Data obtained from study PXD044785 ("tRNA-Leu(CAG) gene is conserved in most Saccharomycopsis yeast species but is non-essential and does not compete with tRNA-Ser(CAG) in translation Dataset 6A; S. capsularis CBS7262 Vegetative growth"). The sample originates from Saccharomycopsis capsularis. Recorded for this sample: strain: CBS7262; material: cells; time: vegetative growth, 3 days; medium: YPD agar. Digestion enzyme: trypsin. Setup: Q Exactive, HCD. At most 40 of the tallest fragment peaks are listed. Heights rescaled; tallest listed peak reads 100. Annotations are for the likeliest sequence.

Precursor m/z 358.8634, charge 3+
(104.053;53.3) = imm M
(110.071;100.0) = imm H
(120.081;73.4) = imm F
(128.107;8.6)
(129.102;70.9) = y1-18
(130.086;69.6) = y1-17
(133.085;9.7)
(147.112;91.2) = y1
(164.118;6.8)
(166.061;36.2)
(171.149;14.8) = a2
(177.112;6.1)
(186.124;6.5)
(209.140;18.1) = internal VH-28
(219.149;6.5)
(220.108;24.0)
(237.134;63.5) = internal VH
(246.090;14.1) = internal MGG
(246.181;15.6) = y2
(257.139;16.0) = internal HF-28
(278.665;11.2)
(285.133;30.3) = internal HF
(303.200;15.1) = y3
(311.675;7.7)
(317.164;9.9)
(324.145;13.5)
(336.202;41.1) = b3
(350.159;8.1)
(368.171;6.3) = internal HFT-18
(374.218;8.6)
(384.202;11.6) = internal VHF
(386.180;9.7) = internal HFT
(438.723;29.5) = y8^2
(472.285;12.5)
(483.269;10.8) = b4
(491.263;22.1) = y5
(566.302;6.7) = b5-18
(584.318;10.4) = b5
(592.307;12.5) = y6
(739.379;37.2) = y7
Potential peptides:
#1 VVHFTMGGVK | very strong, 99%
Mods: none | Elemental formula: C49H79N13O12S | Bonds covered: 7 of 9 | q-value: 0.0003 | Protein: Cytochrome b5 heme-binding domain-containing protein (DASC09_027020, A0AAV5QLF2) | Neutral mass: 1073.568 Da | Order taken from the database: M6-G7